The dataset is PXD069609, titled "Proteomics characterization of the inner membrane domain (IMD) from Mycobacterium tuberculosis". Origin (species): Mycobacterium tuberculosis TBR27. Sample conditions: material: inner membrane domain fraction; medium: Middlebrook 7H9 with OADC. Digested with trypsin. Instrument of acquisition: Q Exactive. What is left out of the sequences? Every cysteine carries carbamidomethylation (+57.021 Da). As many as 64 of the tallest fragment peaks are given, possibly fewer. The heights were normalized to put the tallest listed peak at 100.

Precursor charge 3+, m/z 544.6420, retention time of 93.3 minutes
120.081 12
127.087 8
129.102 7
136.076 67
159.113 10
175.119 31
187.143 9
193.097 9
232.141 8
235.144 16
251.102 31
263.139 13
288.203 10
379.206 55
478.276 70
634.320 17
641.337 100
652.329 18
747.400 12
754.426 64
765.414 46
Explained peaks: 175.12 y1, 232.14 y2, 379.21 y3, 478.28 y4, 641.34 y5, 754.43 y6, 652.33 b7, 765.41 b8, 634.32 b7-H2O, 747.40 b8-H2O, 187.14 a2, 235.14 int. YV-CO, 263.14 int. YV, 120.08 immonium F, 136.08 immonium Y
Putative peptide: LTGPPGELLLYVFGR, 99%
Modifications: none; Chemical formula: C78H122N18O20; Calculated monoisotopic mass: 1630.9083 Da; Matched intensity: 88%; Bonds covered: 8 of 14; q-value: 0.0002